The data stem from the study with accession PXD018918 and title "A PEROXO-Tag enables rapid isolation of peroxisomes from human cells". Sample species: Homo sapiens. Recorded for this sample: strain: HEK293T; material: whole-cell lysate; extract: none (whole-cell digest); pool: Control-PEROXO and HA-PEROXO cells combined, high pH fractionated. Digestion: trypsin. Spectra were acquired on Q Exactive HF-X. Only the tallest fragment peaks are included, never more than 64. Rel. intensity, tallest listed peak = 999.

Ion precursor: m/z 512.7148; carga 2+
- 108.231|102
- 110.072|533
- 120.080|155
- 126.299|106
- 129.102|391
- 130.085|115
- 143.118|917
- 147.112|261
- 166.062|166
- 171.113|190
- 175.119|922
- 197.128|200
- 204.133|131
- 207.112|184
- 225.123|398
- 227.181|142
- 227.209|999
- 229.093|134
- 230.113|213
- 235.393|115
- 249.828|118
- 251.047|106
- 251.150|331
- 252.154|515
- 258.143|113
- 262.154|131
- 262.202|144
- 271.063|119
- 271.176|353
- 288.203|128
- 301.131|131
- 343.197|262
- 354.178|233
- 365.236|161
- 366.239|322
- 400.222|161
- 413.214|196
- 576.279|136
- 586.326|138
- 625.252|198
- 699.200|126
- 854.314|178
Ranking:
1. GIC(mmts)EYHEK (prob. 0.95)
Explained intensity: 28%; Backbone bonds with an ion: 4 of 7; Protein match: Protein SGT1 homolog (SUGT1, Q9Y2Z0); Taxon: Homo sapiens; Measured neutral mass: 1023.415 Da
Fragment ions: 110.072 (imm(H)); 129.102 (y1-H2O); 130.085 (y1-NH3); 143.118 (a2); 147.112 (y1); 171.113 (b2); 258.143 (y2-H2O); 413.214 (y3); 576.279 (y4); 854.314 (y6)